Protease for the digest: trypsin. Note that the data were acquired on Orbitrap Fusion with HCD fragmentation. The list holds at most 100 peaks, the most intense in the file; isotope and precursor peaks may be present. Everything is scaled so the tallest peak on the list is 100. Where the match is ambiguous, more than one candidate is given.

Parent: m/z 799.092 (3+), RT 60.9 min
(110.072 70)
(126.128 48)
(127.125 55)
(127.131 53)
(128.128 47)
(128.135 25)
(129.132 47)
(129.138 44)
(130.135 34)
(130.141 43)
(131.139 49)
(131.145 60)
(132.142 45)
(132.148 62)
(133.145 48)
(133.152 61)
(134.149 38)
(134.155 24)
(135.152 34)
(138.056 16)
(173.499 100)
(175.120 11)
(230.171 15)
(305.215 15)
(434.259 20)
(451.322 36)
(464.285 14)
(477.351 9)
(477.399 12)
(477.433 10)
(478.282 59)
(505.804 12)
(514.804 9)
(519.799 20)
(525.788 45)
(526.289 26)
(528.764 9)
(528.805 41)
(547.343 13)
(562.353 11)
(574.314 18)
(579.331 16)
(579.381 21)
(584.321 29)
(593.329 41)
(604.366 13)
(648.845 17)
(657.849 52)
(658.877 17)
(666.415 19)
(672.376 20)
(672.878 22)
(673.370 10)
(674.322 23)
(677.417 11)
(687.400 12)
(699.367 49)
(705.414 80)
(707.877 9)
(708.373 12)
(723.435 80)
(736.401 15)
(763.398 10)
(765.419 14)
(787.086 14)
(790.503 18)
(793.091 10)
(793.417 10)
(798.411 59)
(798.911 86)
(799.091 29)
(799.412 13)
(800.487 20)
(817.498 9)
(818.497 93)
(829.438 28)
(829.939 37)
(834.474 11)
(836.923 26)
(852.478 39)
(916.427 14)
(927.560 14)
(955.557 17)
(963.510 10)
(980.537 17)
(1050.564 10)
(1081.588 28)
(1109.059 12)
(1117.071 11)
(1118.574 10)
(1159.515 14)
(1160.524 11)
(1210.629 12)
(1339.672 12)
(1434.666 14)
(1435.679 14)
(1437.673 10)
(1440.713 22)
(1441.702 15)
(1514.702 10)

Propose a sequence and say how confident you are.
- [TMTpro]-ELGTLHTEETQEGSQK[TMTpro] (0.99)

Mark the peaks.
mz,ion
818.497,b5
723.435,y4
705.414,b4
110.072,immonium H
132.148,tag reporter
133.152,tag reporter
131.145,tag reporter
478.282,b6++
127.125,tag reporter
127.131,tag reporter
657.849,b9++
699.367,b10-H2O++
131.139,tag reporter
126.128,tag reporter
133.145,tag reporter
129.132,tag reporter
128.128,tag reporter
132.142,tag reporter
129.138,tag reporter
130.141,tag reporter
593.329,b8++
528.805,b7++
852.478,y5
134.149,tag reporter
451.322,y1
135.152,tag reporter
130.135,tag reporter
799.091,precursor+++
584.321,b8-H2O++
1081.588,y7
836.923,b12++
128.135,tag reporter
134.155,tag reporter
1440.713,y10
579.381,y2
434.259,b1
519.799,b7-H2O++
666.415,y3
790.503,a5
648.845,b9-H2O++
980.537,y6
955.557,b6
305.215,tag ion
927.560,a6
547.343,b2
604.366,b3
687.400,b4-H2O
1339.672,y9
708.373,b10++
1210.629,y8
834.474,y5-H2O
677.417,a4
562.353,y2-NH3
963.510,y6-NH3
793.091,precursor-H2O+++
763.398,b11-H2O++

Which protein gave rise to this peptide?
UDP-glucose:glycoprotein glucosyltransferase 1 (Uggt1, Q6P5E4), residues 1532 to 1547.